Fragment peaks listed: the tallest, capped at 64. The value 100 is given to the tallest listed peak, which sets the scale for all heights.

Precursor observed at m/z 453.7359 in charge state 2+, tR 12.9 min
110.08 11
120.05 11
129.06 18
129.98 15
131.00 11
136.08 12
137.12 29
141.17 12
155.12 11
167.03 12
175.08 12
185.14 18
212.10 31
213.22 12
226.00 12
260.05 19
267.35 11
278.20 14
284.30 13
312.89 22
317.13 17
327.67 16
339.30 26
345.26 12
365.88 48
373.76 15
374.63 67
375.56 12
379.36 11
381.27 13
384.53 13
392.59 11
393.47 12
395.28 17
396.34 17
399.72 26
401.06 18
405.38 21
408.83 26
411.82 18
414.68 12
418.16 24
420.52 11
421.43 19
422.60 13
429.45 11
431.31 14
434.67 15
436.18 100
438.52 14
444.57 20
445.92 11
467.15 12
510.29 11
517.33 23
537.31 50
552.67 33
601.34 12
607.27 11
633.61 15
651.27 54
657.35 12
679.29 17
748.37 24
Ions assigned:
* 185.14 = y1
* 339.30 = y3
* 365.88 = y7-H2O(2+)
* 374.63 = y7(2+)
* 436.18 = y4
* 537.31 = y5
* 651.27 = y6
* 748.37 = y7
Ranked matches:
1. ASPNTPPGR[Label:13C(6)15N(4)] (0.99)
Calculated mass: 905.4594 Da | Cleavages seen: 6 of 8 | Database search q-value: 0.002 | From protein: Stalled ribosome sensor GCN1 (GCN1, Q92616) | Species: Homo sapiens | Order not shown by the fragments: A1-S2, P7-G8

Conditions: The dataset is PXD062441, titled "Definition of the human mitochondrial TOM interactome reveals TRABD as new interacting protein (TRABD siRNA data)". Derived from Homo sapiens. Sample conditions: strain: HEK293 Flp-In T-REx; material: whole cell lysate; medium: SILAC DMEM high glucose with 10% dialyzed FBS; time: 72 h after siRNA transfection; silac mix: TRABD siRNA versus non-targeting siRNA. The protein sample was treated with trypsin for digestion. Instrument = Orbitrap Ascend; fragmentation = HCD. Fragments were measured at unit resolution, so match them within 0.5 m/z.